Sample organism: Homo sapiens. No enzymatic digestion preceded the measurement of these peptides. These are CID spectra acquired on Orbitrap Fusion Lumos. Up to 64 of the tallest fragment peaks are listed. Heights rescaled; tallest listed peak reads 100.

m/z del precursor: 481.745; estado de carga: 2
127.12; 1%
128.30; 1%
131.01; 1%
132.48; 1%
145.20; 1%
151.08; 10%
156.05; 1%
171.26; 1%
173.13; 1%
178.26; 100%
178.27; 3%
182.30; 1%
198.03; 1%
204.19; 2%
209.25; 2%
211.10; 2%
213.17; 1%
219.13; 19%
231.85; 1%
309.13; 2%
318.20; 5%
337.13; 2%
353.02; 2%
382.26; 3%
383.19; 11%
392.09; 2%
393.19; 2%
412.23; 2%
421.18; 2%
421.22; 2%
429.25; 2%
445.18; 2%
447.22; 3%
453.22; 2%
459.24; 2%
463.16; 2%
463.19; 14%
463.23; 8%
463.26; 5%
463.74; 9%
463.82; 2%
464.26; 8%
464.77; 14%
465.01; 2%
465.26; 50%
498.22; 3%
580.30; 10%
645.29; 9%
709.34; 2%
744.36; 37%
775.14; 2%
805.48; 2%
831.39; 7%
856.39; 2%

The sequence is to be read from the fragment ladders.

The 2+ precursor at m/z 481.745 corresponds to a neutral mass of 961.475 Da.

y ladder as read from the C-terminus, with water plus a proton (19.018) as the base:
y2 219.13: +200.11 = a gap (could be L/I + S, or T + V, in either order)
y3 318.20: +99.07 = V
y5 580.30: +262.10 = a gap (could be D + F, or M + M, in either order)
y6 709.34: +129.04 = E
Final y -> MH+: 253.14 = a gap (could be P + R, in either order)

Beginning at a proton (1.007), read the b ions from the N-terminus:
b? 383.19: +382.18 = a stretch of undetermined residues
b? 498.22: +115.03 = D
b? 645.29: +147.07 = F
b? 744.36: +99.07 = V
b? 831.39: +87.03 = S
End of the b ladder to MH+ - H2O: 113.08 = L/I

From these steps alone: <gap 253.14>EDFVSL. L = Leu or Ile.

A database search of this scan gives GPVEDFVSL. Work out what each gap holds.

- GPV: calculated 253.143, observed 253.14
Its calculated mass is 961.476 Da, and the precursor gives 961.475.

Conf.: secure
Peak identities:
mz,ion
219.13,y2
318.20,y3
383.19,b4
498.22,b5
580.30,y5
645.29,b6
709.34,y6
744.36,b7
831.39,b8